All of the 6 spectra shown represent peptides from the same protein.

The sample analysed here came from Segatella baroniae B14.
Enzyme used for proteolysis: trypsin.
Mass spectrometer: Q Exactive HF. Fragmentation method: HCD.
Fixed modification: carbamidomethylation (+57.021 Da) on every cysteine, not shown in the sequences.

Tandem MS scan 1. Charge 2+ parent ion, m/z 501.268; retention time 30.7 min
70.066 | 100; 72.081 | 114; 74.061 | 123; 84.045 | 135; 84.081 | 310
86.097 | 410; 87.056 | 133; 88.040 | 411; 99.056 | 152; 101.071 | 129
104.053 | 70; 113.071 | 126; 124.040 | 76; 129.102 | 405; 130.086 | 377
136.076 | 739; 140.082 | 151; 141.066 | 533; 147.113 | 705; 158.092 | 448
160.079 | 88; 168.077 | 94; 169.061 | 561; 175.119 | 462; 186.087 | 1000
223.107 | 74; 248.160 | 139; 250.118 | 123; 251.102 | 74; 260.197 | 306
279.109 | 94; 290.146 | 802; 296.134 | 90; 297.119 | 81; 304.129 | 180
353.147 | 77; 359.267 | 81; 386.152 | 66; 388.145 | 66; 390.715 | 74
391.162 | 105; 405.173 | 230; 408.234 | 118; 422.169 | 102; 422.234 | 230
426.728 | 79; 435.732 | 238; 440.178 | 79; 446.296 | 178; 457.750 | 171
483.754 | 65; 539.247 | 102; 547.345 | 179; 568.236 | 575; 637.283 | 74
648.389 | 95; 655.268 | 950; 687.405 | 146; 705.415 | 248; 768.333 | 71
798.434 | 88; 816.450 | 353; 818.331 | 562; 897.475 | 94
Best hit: NAQ(-17.03)GTTSVIK
Match confidence: strong
What each peak is:
| m/z | ion |
|---|---|
| 72.081 | imm V |
| 74.061 | imm T |
| 84.081 | imm K-NH3 |
| 86.097 | imm L/I |
| 87.056 | a1 |
| 129.102 | y1-H2O |
| 130.086 | y1-NH3 |
| 147.113 | y1 |
| 158.092 | a2 |
| 168.077 | b2-H2O |
| 169.061 | b2-NH3 |
| 186.087 | b2 |
| 260.197 | y2 |
| 279.109 | b3-H2O |
| 297.119 | b3 |
| 359.267 | y3 |
| 435.732 | y9-NH3++ |
| 446.296 | y4 |
| 547.345 | y5 |
| 648.389 | y6 |
| 687.405 | y7-H2O |
| 705.415 | y7 |
| 798.434 | y8-H2O |
| 816.450 | y8 |

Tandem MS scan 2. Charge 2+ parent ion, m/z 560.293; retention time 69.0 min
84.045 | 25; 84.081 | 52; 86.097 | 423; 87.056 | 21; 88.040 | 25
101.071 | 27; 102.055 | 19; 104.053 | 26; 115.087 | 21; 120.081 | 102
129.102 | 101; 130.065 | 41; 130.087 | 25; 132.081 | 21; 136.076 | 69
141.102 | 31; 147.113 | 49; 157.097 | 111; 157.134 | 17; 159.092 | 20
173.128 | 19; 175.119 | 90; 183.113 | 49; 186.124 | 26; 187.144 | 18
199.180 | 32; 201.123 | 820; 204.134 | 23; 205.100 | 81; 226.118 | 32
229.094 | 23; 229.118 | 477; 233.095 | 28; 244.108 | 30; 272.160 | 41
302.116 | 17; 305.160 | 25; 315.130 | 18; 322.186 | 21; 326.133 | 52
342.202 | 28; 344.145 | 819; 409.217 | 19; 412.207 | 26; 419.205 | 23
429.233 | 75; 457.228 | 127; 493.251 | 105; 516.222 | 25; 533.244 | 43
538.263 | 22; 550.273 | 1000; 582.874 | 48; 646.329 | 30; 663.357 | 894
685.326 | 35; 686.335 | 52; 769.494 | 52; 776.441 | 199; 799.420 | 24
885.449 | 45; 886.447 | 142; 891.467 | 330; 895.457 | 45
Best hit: DLDILGGNFR
Match confidence: very strong
What each peak is:
| m/z | ion |
|---|---|
| 86.097 | imm L/I |
| 87.056 | imm N |
| 88.040 | a1 |
| 120.081 | imm F |
| 175.119 | y1 |
| 201.123 | a2 |
| 229.094 | internal GGN |
| 229.118 | b2 |
| 305.160 | y2-NH3 |
| 322.186 | y2 |
| 326.133 | b3-H2O |
| 342.202 | internal LDI |
| 344.145 | b3 |
| 419.205 | y3-NH3 |
| 429.233 | a4 |
| 457.228 | b4 |
| 493.251 | y4 |
| 533.244 | y5-NH3 |
| 550.273 | y5 |
| 646.329 | y6-NH3 |
| 663.357 | y6 |
| 776.441 | y7 |
| 891.467 | y8 |

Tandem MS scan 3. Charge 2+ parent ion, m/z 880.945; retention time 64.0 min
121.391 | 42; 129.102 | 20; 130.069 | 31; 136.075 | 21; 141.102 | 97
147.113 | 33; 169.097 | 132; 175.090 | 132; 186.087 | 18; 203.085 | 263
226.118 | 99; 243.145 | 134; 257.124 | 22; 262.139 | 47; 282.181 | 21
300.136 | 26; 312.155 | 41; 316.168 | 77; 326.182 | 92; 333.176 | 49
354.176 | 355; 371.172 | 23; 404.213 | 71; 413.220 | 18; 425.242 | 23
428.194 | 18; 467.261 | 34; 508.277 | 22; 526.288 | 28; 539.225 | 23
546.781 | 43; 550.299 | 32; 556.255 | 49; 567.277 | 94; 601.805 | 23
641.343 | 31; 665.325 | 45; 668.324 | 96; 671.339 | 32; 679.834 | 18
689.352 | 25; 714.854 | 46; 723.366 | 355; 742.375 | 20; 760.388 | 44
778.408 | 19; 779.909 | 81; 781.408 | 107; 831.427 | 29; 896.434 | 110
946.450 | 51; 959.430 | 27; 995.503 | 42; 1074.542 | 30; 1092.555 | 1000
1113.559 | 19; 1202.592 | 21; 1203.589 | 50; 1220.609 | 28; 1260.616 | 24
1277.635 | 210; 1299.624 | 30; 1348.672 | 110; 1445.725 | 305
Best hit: MALPAGQPVDLTYAADK
Match confidence: very strong
What each peak is:
| m/z | ion |
|---|---|
| 129.102 | y1-H2O |
| 136.075 | imm Y |
| 141.102 | internal PA-CO |
| 147.113 | y1 |
| 169.097 | internal PA |
| 175.090 | a2 |
| 186.087 | internal GQ |
| 203.085 | b2 |
| 226.118 | internal QP |
| 257.124 | internal AGQ |
| 262.139 | y2 |
| 282.181 | internal ALP |
| 312.155 | internal PVD |
| 316.168 | b3 |
| 333.176 | y3 |
| 354.176 | internal PAGQ |
| 404.213 | y4 |
| 413.220 | b4 |
| 425.242 | internal PVDL |
| 526.288 | internal PVDLT |
| 546.781 | y10++ |
| 550.299 | internal PAGQPV |
| 567.277 | y5 |
| 601.805 | y11-H2O++ |
| 668.324 | y6 |
| 689.352 | internal PVDLTY |
| 714.854 | y14-NH3++ |
| 723.366 | y14++ |
| 779.909 | y15++ |
| 781.408 | y7 |
| 896.434 | y8 |
| 995.503 | y9 |
| 1074.542 | y10-H2O |
| 1092.555 | y10 |
| 1203.589 | y11-NH3 |
| 1220.609 | y11 |
| 1260.616 | y12-NH3 |
| 1277.635 | y12 |
| 1348.672 | y13 |
| 1445.725 | y14 |

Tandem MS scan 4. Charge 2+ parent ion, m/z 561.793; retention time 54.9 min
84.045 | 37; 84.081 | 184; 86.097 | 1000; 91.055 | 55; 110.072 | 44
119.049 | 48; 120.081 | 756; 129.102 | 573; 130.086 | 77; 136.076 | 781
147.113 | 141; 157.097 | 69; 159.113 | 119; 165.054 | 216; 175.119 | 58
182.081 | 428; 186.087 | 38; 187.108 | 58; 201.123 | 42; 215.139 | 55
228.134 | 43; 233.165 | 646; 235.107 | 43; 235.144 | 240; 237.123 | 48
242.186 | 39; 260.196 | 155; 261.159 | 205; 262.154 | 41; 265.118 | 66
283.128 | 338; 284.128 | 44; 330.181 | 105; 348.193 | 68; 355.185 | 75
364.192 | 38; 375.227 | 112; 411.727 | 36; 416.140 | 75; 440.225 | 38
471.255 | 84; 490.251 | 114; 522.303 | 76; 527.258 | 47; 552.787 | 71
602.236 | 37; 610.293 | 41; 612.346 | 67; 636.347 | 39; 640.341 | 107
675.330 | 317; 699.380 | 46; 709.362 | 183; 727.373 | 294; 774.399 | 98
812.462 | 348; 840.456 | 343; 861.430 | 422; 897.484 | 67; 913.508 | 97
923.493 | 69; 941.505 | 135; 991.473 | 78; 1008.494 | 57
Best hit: RPGESLSLTY
Match confidence: very strong
What each peak is:
| m/z | ion |
|---|---|
| 84.045 | imm E-H2O |
| 86.097 | imm L/I |
| 136.076 | imm Y |
| 182.081 | y1 |
| 265.118 | y2-H2O |
| 283.128 | y2 |
| 355.185 | b7-H2O++ |
| 364.192 | b7++ |
| 411.727 | b8-H2O++ |
| 440.225 | b4 |
| 471.255 | b9++ |
| 527.258 | b5 |
| 552.787 | parent-H2O++ |
| 612.346 | a6 |
| 640.341 | b6 |
| 699.380 | a7 |
| 709.362 | b7-H2O |
| 727.373 | b7 |
| 812.462 | a8 |
| 840.456 | b8 |
| 913.508 | a9 |
| 923.493 | b9-H2O |
| 941.505 | b9 |

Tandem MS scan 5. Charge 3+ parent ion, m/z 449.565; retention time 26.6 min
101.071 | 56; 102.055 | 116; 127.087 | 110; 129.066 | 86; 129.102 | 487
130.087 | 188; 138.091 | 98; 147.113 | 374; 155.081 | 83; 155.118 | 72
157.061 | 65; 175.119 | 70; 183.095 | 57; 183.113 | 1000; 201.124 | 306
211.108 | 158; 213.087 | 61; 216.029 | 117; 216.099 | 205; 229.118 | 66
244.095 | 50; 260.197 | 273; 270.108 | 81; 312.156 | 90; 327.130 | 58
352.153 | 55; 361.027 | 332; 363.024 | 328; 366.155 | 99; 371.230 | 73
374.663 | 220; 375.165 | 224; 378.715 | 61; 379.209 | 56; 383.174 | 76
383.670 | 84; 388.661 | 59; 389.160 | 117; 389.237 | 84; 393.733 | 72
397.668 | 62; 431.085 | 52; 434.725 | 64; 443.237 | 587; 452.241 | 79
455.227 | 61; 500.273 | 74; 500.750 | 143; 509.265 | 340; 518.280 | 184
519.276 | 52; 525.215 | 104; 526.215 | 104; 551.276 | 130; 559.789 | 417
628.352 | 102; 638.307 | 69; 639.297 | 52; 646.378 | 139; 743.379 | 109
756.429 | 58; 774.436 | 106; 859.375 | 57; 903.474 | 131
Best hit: EVTNEQKEQ(+0.98)LK
Match confidence: very strong
What each peak is:
| m/z | ion |
|---|---|
| 101.071 | imm Q |
| 102.055 | a1 |
| 129.102 | y1-H2O |
| 130.087 | y1-NH3 |
| 147.113 | y1 |
| 201.124 | a2 |
| 211.108 | b2-H2O |
| 216.099 | internal TN |
| 229.118 | b2 |
| 260.197 | y2 |
| 312.156 | b3-H2O |
| 371.230 | y3-H2O |
| 378.715 | y6-H2O++ |
| 379.209 | y6-NH3++ |
| 389.237 | y3 |
| 443.237 | y7-H2O++ |
| 452.241 | y7++ |
| 500.273 | y4-H2O |
| 500.750 | y8-NH3++ |
| 509.265 | y8++ |
| 518.280 | y4 |
| 551.276 | y9-NH3++ |
| 559.789 | y9++ |
| 646.378 | y5 |
| 756.429 | y6-H2O |
| 774.436 | y6 |
| 903.474 | y7 |

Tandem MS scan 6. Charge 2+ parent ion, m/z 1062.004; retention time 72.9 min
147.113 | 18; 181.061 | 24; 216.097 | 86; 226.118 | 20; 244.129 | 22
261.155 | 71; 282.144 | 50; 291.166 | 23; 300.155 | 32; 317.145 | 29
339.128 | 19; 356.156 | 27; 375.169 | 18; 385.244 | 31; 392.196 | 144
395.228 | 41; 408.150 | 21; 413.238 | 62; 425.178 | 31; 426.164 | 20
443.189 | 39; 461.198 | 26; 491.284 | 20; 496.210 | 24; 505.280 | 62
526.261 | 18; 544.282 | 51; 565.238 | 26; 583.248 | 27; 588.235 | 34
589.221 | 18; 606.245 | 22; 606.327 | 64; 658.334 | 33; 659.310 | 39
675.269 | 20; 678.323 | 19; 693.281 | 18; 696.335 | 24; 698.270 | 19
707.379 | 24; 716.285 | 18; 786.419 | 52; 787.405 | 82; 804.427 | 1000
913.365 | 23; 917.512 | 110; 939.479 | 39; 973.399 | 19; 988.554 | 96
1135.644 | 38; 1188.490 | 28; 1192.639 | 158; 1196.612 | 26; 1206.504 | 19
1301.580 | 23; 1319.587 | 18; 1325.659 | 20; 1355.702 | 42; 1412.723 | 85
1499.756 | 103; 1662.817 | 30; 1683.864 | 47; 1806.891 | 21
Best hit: SQTGSYSGYGFAIPTTIMNK
Match confidence: very strong
What each peak is:
| m/z | ion |
|---|---|
| 147.113 | y1 |
| 216.097 | b2 |
| 244.129 | y2-NH3 |
| 261.155 | y2 |
| 282.144 | internal PTT-H2O |
| 300.155 | internal PTT |
| 317.145 | b3 |
| 356.156 | b4-H2O |
| 375.169 | y3-NH3 |
| 392.196 | y3 |
| 413.238 | internal IPTT |
| 443.189 | b5-H2O |
| 461.198 | b5 |
| 505.280 | y4 |
| 544.282 | internal PTTIM |
| 606.245 | b6-H2O |
| 606.327 | y5 |
| 693.281 | b7-H2O |
| 707.379 | y6 |
| 786.419 | y7-H2O |
| 787.405 | y7-NH3 |
| 804.427 | y7 |
| 913.365 | b9-H2O |
| 917.512 | y8 |
| 988.554 | y9 |
| 1188.490 | b12-H2O |
| 1192.639 | y11 |
| 1206.504 | b12 |
| 1301.580 | b13-H2O |
| 1319.587 | b13 |
| 1355.702 | y12 |
| 1412.723 | y13 |
| 1499.756 | y14 |
| 1662.817 | y15 |

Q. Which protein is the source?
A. Probable periplasmic serine endoprotease DegP-like (htrA, D8DWJ3).

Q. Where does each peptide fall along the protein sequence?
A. MALPAGQPVDLTYAADK (34-50), SQTGSYSGYGFAIPTTIMNK (252-271), RPGESLSLTY (360-369), NAQGTTSVIK (384-393), DLDILGGNFR (396-405), EVTNEQKEQLK (406-416).

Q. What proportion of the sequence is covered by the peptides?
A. A total of 78 of 492 residues (16%).